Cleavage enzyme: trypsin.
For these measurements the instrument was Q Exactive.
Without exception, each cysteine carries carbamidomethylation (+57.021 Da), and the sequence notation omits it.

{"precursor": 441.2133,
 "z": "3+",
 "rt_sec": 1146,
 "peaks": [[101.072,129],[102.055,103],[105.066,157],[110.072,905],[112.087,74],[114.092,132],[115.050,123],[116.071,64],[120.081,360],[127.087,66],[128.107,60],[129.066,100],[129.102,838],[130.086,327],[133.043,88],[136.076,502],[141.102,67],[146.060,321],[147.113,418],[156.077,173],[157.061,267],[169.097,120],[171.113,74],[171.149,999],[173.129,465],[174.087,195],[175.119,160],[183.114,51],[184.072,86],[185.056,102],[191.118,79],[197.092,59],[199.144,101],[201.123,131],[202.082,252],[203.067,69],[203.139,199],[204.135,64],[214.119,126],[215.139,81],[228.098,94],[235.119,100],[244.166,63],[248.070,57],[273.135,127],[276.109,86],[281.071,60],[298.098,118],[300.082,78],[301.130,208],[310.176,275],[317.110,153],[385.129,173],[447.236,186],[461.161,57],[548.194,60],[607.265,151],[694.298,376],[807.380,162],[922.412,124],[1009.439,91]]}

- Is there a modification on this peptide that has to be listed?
  No modification to report.

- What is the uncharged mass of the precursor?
  Mass (neutral) 1320.618 Da, computed as (m/z − 1.00728) × 3.

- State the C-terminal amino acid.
  K = lysine.

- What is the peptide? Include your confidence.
  VVNSDLSCHYK (prob. 99%)

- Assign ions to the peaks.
  147.11 y1 +K, 310.18 y2 +Y, 447.24 y3 +H, 607.27 y4 +C, 694.30 y5 +S, 807.38 y6 +L, 922.41 y7 +D, 1009.44 y8 +S, 199.14 b2 +VV, 129.10 y1-H2O, 130.09 y1-NH3, 171.15 a2, 173.13 int. LS-CO, 174.09 int. NS-CO, 183.11 int. LS-H2O, 184.07 int. NS-H2O, 185.06 int. SD-H2O, 201.12 int. LS, 202.08 int. NS, 203.07 int. SD, 214.12 int. VN, 248.07 int. SC, 273.14 int. HY-CO, 298.10 int. CH, 301.13 int. HY, 317.11 int. NSD, 385.13 int. SCH, 461.16 int. CHY, 548.19 int. SCHY, 110.07 imm H, 133.04 imm C(cam), 136.08 imm Y

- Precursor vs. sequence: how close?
  Taking 441.2117 as the calculated m/z, the error equals +3.7 ppm.